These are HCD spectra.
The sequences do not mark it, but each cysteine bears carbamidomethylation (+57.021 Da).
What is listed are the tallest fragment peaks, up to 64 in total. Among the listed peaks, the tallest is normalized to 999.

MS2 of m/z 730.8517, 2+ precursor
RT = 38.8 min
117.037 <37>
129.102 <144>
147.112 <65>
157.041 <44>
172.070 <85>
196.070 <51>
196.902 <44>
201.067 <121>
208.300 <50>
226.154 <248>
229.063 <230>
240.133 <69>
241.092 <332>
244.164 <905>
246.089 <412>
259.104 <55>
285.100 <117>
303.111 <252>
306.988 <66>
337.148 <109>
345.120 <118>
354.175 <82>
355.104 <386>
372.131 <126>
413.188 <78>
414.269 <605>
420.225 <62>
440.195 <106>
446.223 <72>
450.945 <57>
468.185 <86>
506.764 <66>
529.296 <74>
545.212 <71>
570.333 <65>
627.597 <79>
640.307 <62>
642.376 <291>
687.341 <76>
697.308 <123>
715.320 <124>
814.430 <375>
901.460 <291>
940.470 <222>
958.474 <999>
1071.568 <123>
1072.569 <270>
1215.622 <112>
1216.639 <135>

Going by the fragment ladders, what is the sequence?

The precursor m/z of 730.8517 at charge 2+ translates to a neutral mass of 1459.689 Da.

y series, reading in from the C-terminus, initial value water plus a proton (19.018):
y1 147.112: +128.094 = K
y2 244.164: +97.052 = P
y4 414.269: +170.105 = a gap that fits A + V, or G + L/I (order open)
y5 529.296: +115.027 = D
y6 642.376: +113.080 = L/I
y8 814.430: +172.054 = a gap that fits D + G (order open)
y9 901.460: +87.030 = S
y10 958.474: +57.014 = G
y11 1071.568: +113.094 = L/I
y13 1215.622: +144.054 = a gap that fits G + S (order open)
From: last y ion; to: whole peptide (MH+); difference: 245.07 = a gap that fits M + N (order open)

Reading the b ions from the N-terminus, with a proton (1.007) as the start:
b2 246.089: +245.082 = a gap that fits M + N (order open)
b3 303.111: +57.022 = G

The complement of y 1071.568 lies 87.02 from b 303.111: S

Sequence with mass gaps: (245.082 Da)GSLGS(172.054 Da)LD(170.105 Da)PK. Mass does not tell L from I, so L stands for either.

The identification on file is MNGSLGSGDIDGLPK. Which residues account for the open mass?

245.082 Da is MN, whose residues add up to 245.083.
172.054 Da is GD, whose residues add up to 172.048.
170.105 Da is GL, whose residues add up to 170.106.
Total: 1459.698 Da calculated, 1459.689 Da from the precursor.

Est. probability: 99%
Ion assignments:
* 129.102 = y1-H2O
* 147.112 = y1
* 172.070 = int. NG
* 226.154 = y2-H2O
* 229.063 = b2-NH3
* 241.092 = int. NGS-H2O
* 244.164 = y2
* 246.089 = b2
* 259.104 = int. NGS
* 285.100 = b3-H2O
* 303.111 = b3
* 372.131 = b4-H2O
* 414.269 = y4
* 529.296 = y5
* 642.376 = y6
* 814.430 = y8
* 901.460 = y9
* 940.470 = y10-H2O
* 958.474 = y10
* 1071.568 = y11
* 1215.622 = y13